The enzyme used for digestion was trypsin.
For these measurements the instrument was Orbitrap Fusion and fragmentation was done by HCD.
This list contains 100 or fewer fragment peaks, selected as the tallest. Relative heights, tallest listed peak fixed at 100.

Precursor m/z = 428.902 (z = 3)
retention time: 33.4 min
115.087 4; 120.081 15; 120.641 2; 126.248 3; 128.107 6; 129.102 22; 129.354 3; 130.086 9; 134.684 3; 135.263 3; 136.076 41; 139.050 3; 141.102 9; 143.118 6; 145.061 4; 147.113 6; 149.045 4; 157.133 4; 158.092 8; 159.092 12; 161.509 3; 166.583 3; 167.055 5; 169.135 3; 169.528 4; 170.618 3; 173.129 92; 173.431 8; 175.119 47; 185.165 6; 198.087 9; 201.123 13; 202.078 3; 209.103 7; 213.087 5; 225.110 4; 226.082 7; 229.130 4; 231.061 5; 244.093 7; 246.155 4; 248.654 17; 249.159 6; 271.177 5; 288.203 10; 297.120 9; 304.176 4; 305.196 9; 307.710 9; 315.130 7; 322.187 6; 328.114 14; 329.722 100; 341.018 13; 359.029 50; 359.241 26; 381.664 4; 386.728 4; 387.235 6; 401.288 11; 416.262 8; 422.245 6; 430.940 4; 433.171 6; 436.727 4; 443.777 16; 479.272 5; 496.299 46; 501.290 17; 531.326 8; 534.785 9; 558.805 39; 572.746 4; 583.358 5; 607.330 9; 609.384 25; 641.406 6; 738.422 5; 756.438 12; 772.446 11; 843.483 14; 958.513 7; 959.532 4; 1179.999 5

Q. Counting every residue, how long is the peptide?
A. 11 residues long.

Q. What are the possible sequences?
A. APDDLDTRLLR [very strong, 99%]

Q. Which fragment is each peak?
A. 175.119 y1; 288.203 y2; 401.288 y3; 329.722 y5^2+; 387.235 y6^2+; 443.777 y7^2+; 501.290 y8^2+; 558.805 y9^2+; 607.330 y10^2+; 158.092 y1-NH3; 271.177 y2-NH3; 641.406 y5-NH3; 756.438 y6-NH3; 141.102 a2; 328.114 int(PDD)
Another precursor seems to contribute: SIQDAYIHAIR, charge 3, m/z 429.57; its peaks: 201.123 b2; 359.241 y3; 496.299 y4; 609.384 y5; 772.446 y6; 843.483 y7; 958.513 y8